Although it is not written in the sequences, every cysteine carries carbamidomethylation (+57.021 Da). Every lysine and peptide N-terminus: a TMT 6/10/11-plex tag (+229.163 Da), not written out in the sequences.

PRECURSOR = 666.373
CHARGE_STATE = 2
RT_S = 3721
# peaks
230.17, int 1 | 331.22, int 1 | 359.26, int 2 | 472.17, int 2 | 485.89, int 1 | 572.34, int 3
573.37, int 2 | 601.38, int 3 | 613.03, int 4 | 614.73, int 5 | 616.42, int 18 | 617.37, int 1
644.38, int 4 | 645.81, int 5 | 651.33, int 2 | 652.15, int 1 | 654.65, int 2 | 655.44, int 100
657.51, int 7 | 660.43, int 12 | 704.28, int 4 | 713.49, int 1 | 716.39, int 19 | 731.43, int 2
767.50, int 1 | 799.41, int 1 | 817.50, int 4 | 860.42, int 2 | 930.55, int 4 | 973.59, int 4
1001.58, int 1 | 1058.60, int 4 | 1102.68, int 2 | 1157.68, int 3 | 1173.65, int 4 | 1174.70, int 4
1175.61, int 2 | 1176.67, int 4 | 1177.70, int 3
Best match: ELEDTLQVR 99%
Calculated mass: 1330.7295 Da; Bonds covered: 8 of 8; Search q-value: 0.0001; Species: Homo sapiens; Stretches of unproven order: none
Assigned peaks: y5 = 616.42; y6 = 731.43; y7 = 860.42; y8 = 973.59; b1 = 359.26; b3 = 601.38; b4 = 716.39; b5 = 817.50; b6 = 930.55; b7 = 1058.60; b8 = 1157.68; b5-H2O = 799.41; a1 = 331.22; p-H2O^2 = 657.51; y5 isotope = 617.37

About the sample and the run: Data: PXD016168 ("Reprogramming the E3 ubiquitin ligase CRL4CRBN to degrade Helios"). Sample origin: Homo sapiens. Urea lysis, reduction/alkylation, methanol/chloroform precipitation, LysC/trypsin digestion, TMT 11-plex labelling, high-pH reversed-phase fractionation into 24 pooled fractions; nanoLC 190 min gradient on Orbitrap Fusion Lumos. The digest was prepared with trypsin. Data were collected with CID fragmentation on Orbitrap Fusion Lumos. Fragment m/z values are accurate only to about 0.5.